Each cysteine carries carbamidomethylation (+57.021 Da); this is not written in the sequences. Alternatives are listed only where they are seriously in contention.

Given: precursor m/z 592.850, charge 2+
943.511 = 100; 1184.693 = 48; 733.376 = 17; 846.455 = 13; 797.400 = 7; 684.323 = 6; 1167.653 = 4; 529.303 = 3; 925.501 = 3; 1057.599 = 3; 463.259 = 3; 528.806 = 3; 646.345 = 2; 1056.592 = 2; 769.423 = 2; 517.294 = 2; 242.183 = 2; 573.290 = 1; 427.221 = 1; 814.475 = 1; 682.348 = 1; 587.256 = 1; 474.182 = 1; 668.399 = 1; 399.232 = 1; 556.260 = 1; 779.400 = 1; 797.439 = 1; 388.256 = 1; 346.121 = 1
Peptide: KLPLSEEQLK
Chance of being right: 0.99
Other contenders: none close
PTMs: none | Elemental formula: C53H93N13O17 | Theoretical neutral mass: 1183.6812 Da | Intensity explained: 89% | Backbone bonds with an ion: 8 of 9 | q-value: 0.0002 | Neutral mass: 1183.685 Da | Stretches of unproven order: L9-K10
Peaks accounted for: b2 at 242.183, y3 at 388.256, int. PLSE at 427.221, b8++ at 463.259, int. SEEQ at 474.182, y4 at 517.294, y9++ at 528.806, int. PLSEE at 556.260, y5 at 646.345, b6 at 668.399, int. PLSEEQ at 684.323, y6 at 733.376, b7 at 797.439, y7 at 846.455, b8 at 925.501, y8 at 943.511, y9 at 1056.592, y9 isotope at 1057.599, precursor at 1184.693

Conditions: Proteolytic enzyme: trypsin. Spectra from timsTOF HT.